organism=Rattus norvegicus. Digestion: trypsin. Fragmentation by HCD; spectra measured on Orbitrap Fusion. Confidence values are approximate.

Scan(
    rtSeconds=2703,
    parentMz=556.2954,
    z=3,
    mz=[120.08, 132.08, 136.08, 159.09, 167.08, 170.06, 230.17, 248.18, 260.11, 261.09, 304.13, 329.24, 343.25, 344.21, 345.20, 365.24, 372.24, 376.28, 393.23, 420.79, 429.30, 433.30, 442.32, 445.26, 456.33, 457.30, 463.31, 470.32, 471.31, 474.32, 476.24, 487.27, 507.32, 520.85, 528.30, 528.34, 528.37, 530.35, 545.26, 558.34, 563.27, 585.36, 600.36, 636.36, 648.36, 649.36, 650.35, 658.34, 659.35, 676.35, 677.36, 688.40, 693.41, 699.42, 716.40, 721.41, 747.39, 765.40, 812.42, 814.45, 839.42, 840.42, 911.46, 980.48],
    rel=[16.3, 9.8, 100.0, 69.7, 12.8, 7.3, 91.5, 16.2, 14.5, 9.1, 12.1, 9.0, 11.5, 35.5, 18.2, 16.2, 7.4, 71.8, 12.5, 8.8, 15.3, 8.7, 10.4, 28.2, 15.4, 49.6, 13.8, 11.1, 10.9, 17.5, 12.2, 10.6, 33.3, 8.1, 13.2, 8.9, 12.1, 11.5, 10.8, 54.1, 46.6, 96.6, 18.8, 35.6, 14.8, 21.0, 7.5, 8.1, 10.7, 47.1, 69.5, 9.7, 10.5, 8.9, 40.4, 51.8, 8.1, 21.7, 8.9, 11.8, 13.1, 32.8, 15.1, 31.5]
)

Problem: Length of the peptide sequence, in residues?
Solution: 9 amino acid residues.

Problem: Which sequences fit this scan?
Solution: (tmt)-NLQMWEEMK(tmt) 0.99

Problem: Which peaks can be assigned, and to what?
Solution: immonium W (159.09); tag ion (230.17); b1 (344.21); y1 (376.28); a2 (429.30); b2 (457.30); y2 (507.32); b3 (585.36); y3 (636.36); a4 (688.40); b4 (716.40); y4-H2O (747.39); y4 (765.40)

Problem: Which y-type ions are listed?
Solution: y1, y2, y3 and y4.

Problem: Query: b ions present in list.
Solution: b1, b2, b3 and b4.

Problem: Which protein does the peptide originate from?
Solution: Bifunctional glutamate/proline--tRNA ligase (Eprs1, A0A8I6GJ92), residues 319 to 327; the same sequence is also encoded elsewhere (other genes: 1).

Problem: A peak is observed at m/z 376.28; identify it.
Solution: Ion y1 is the peak at m/z 376.28: the last residue (K), charge 1+.